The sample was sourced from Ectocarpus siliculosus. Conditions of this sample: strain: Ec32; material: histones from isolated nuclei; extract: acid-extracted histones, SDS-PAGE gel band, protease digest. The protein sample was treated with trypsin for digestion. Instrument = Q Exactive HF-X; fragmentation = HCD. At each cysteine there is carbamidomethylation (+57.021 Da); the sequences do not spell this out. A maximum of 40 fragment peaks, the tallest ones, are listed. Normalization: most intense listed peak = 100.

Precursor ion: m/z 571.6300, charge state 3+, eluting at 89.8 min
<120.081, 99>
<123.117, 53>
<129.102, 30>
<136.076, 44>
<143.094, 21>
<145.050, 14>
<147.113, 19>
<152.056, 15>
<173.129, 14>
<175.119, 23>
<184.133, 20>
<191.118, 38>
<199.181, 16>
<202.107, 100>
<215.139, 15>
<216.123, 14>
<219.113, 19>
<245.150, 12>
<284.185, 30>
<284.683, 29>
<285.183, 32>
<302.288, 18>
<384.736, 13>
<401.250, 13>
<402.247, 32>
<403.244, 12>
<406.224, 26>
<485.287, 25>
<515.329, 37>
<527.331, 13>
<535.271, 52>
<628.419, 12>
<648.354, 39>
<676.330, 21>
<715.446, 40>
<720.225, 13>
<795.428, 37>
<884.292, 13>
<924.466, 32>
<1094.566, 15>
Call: AFADTLGIEFLETSAK
Probability correct: 99%
Modified residues: none | Mass error: +0.8 ppm | Bonds covered: 9 of 15 | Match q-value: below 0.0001 | Source protein: Rab1B, RAB family GTPase (Rab1B, D7FNV2) | Stretches of unproven order: A1-F2, A3-L6, T13-A15
Assigned peaks:
mz,ion
120.081,Imm-F
129.102,y(1)-18
147.113,y(1)
191.118,a(2)
219.113,b(2)
406.224,y(4)
535.271,y(5)
648.354,y(6)
676.330,b(7)
795.428,y(7)
924.466,y(8)
1094.566,y(10)